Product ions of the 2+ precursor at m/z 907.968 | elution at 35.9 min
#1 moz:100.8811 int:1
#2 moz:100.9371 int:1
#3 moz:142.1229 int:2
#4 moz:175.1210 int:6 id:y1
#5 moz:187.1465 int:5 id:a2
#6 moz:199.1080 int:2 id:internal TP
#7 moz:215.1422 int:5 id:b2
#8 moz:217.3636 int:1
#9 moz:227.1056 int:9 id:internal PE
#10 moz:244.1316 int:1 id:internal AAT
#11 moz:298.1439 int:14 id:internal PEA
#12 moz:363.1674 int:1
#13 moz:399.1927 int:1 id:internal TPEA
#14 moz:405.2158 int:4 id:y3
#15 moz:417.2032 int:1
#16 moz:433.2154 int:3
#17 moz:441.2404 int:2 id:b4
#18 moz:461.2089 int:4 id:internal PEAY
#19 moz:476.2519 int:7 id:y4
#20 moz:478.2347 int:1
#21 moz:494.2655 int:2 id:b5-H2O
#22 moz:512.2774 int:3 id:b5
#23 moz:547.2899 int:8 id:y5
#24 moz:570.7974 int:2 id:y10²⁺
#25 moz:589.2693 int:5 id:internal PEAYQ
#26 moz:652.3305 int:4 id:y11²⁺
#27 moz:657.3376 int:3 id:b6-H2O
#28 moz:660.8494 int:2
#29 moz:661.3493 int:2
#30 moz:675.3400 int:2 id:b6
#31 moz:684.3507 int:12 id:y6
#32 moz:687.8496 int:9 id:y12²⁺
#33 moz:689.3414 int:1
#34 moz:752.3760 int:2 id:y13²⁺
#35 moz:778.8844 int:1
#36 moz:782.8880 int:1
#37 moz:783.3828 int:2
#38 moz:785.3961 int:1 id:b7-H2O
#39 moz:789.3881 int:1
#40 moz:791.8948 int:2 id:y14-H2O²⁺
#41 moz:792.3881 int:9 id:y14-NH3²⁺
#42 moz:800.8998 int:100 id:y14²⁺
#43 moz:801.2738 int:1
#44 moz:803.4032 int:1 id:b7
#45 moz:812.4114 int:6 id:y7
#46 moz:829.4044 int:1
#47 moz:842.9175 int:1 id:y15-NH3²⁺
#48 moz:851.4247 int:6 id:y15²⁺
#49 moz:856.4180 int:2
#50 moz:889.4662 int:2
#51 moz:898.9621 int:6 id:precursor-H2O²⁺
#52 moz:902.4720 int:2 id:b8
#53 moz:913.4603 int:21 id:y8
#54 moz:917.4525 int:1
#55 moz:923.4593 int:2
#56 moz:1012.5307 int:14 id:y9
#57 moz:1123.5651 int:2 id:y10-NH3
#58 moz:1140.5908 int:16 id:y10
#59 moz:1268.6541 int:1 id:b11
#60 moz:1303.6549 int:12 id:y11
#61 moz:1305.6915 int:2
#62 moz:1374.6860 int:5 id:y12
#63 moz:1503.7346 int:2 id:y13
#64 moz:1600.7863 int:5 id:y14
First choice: LTPEAYQVTQHAATER - confident, 99%
PTMs: none | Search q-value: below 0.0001 | Measured neutral mass: 1813.921 Da | Residues whose order the peaks leave open: T14-E15

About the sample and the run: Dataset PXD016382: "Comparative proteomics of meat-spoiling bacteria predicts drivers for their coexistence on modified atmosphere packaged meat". Conditions of this sample: material: bacterial cells; medium: meat simulation medium; time: exponential growth phase. Proteolytic enzyme: trypsin. The fragmentation method was HCD, and the measurements were made on Q Exactive HF-X.